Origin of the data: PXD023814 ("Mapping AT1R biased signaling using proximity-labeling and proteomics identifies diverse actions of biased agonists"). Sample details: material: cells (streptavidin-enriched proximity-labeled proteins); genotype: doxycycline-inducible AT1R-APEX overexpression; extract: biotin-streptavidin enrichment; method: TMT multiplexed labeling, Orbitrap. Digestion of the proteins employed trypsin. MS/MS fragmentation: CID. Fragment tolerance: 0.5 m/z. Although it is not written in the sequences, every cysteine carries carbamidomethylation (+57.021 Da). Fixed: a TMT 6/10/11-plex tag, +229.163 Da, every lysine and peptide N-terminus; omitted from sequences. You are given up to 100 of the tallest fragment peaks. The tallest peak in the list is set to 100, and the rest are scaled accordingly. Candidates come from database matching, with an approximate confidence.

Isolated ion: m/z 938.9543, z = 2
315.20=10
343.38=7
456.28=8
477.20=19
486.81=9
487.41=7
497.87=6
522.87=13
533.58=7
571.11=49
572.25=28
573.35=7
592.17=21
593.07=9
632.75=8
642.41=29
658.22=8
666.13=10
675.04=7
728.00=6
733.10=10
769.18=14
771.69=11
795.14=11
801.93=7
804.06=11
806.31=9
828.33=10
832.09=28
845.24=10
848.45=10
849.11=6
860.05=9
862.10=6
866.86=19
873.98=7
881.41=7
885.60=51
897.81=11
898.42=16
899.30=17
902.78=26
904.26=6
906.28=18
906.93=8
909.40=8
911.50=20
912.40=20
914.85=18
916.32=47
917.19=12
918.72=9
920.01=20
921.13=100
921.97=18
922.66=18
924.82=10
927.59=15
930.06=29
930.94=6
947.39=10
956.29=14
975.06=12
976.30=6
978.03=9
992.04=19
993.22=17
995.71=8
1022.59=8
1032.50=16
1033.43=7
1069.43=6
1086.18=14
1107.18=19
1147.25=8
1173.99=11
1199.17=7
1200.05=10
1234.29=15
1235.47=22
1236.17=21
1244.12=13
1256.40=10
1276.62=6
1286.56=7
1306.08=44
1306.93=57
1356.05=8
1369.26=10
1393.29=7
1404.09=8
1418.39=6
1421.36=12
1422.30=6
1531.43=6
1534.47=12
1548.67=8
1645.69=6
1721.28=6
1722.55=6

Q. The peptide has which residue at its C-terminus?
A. That is arginine (R).

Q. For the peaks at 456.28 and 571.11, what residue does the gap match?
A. The distance between the peaks is 114.83, which fits the residue mass of aspartate (D), 115.03.

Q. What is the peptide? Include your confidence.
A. LLDAGADANAQDNM(+15.99)GR
Confidence: 99%

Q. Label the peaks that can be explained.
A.
921.13: y8
885.60: b7
571.11: b3
1306.08: y13
930.06: precursor-H2O²⁺
642.41: b4
1235.47: y12
992.04: y9
1107.18: y10
921.97: y8+i
956.29: b8
1421.36: y14
1534.47: y15
315.20: a1
456.28: b2
1645.69: b14
1422.30: y14+i
904.26: y8-NH3